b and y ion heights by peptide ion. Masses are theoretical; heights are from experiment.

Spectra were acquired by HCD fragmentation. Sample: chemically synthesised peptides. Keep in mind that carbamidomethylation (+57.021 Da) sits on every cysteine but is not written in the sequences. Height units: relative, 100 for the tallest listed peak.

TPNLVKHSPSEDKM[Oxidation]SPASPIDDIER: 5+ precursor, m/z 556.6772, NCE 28
175.119:5 (y1)
199.108:2 (b2)
209.126:1 (y3++)
266.640:1 (y4++)
304.162:12 (y2)
313.151:1 (b3)
324.153:3 (y5++)
395.732:1 (b7++)
417.246:16 (y3)
426.235:2 (b4)
429.222:20 (y7++)
439.248:5 (b8++)
472.738:3 (y8++)
487.775:1 (b9++)
525.303:1 (b5)
531.291:1 (b10++)
532.273:24 (y4)
556.607:6 (b15+++)
556.783:17 (y10++)
588.958:2 (b16+++)
595.812:1 (b11++)
612.637:16 (b17+++)
641.647:73 (b18+++)
647.299:100 (y5)
653.325:3 (b12++)
673.998:7 (b19+++)
711.693:2 (b20+++)
717.373:1 (b13++)
750.035:2 (b21+++)
760.384:9 (y6)
788.378:4 (b22+++)
834.406:2 (b15++)
857.436:6 (y7)
877.489:1 (b8)
918.451:1 (b17++)
944.468:1 (y8)
961.967:2 (b18++)

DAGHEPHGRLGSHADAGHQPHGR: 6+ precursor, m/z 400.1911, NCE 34
175.119:9 (y1)
185.103:13 (y3++)
187.071:6 (b2)
191.079:3 (b4++)
232.140:24 (y2)
233.630:28 (y4++)
244.461:3 (y6+++)
287.148:3 (y8+++)
349.169:4 (y10+++)
366.188:10 (y6++)
369.199:36 (y3)
381.152:9 (b4)
394.699:4 (y7++)
430.218:10 (y8++)
451.213:5 (b13+++)
466.252:100 (y4)
474.892:9 (b14+++)
479.218:9 (b9++)
487.731:8 (y9++)
510.194:5 (b5)
523.250:6 (y10++)
551.609:4 (y16+++)
594.311:11 (y5)
711.835:8 (b14++)

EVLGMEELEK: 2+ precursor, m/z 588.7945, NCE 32
147.113:10 (y1)
229.118:37 (b2)
276.155:11 (y2)
342.202:2 (b3)
389.239:13 (y3)
389.686:3 (y6++)
399.224:1 (b4)
418.197:1 (y7++)
474.739:7 (y8++)
518.282:13 (y4)
524.273:6 (y9++)
647.325:28 (y5)
778.365:22 (y6)
835.387:100 (y7)
948.471:55 (y8)
1047.539:1 (y9)

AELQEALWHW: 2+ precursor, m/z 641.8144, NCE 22
201.087:60 (b2)
205.097:11 (y1)
314.171:28 (b3)
342.156:28 (y2)
421.203:1 (y6++)
442.230:20 (b4)
485.233:13 (y7++)
528.235:38 (y3)
539.769:10 (b9++)
541.775:88 (y8++)
571.272:20 (b5)
606.296:5 (y9++)
641.319:53 (y4)
642.309:100 (b6)
712.357:44 (y5)
755.393:16 (b7)
841.399:71 (y6)
941.473:9 (b8)
969.458:48 (y7)
1078.532:10 (b9)
1082.542:39 (y8)

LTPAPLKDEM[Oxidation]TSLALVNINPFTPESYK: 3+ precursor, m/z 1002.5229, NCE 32
147.113:7 (y1)
199.108:4 (y3++)
215.139:19 (b2)
310.176:8 (y2)
312.192:2 (b3)
383.229:13 (b4)
397.208:16 (y3)
484.740:5 (y8++)
526.251:6 (y4)
593.366:2 (b6)
607.310:3 (b11++)
623.304:100 (y5)
650.826:6 (b12++)
707.368:5 (b13++)
724.351:23 (y6)
742.887:19 (b14++)
799.429:9 (b15++)
871.420:6 (y7)
962.527:4 (b18++)
968.472:63 (y8)
1082.515:41 (y9)
1112.566:3 (b10)
1195.599:11 (y10)
1300.645:4 (b12)
1309.642:22 (y11)
1408.711:10 (y12)
1484.766:5 (b14)
1521.795:3 (y13)

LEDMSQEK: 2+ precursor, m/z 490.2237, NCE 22
147.113:5 (y1)
243.134:56 (b2)
276.155:5 (y2)
369.160:2 (y6++)
433.682:2 (y7++)
704.292:1 (b6)
737.313:100 (y6)
833.335:2 (b7)
866.356:28 (y7)

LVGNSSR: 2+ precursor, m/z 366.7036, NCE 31
175.119:18 (y1)
213.160:8 (b2)
262.151:5 (y2)
349.183:7 (y3)
463.226:5 (y4)
520.247:100 (y5)
619.316:27 (y6)

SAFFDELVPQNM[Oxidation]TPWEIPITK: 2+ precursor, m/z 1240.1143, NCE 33
147.113:5 (y1)
248.160:29 (y2)
306.145:19 (b3)
453.213:9 (b4)
458.297:100 (y4)
568.240:14 (b5)
571.381:10 (y5)
697.283:28 (b6)
785.900:10 (y13++)
810.367:24 (b7)
909.435:10 (b8)
1084.604:6 (y9)
1134.547:11 (b10)
1231.639:11 (y10)
1570.793:68 (y13)

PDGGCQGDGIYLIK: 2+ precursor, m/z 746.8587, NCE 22
147.113:76 (y1)
213.087:61 (b2)
260.197:71 (y2)
270.108:26 (b3)
327.130:22 (b4)
373.281:40 (y3)
487.161:26 (b5)
536.344:60 (y4)
583.797:6 (y10++)
615.219:42 (b6)
640.819:33 (y12++)
698.332:25 (y13++)
706.450:66 (y6)
787.268:72 (b8)
821.477:20 (y7)
844.289:6 (b9)
878.498:97 (y8)
957.373:61 (b10)
1006.557:54 (y9)
1120.436:73 (b11)
1166.587:26 (y10)
1223.609:19 (y11)
1233.521:100 (b12)
1280.630:77 (y12)
1346.604:66 (b13)
1395.657:35 (y13)

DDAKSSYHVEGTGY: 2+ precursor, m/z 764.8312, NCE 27
182.081:22 (y1)
231.061:31 (b2)
239.103:52 (y2)
302.098:17 (b3)
340.150:21 (y3)
397.172:27 (y4)
430.193:15 (b4)
452.693:48 (b8++)
502.228:26 (b9++)
517.225:16 (b5)
526.214:42 (y5)
566.749:65 (b10++)
595.260:60 (b11++)
604.257:8 (b6)
614.286:33 (y11++)
625.283:24 (y6)
645.784:73 (b12++)
649.804:100 (y12++)
674.294:57 (b13++)
707.318:28 (y13++)
762.342:41 (y7)
767.321:20 (b7)
904.380:50 (b8)
925.405:13 (y8)
1003.448:74 (b9)
1012.437:21 (y9)
1099.469:76 (y10)
1132.491:44 (b10)
1189.512:10 (b11)
1227.564:10 (y11)
1290.560:7 (b12)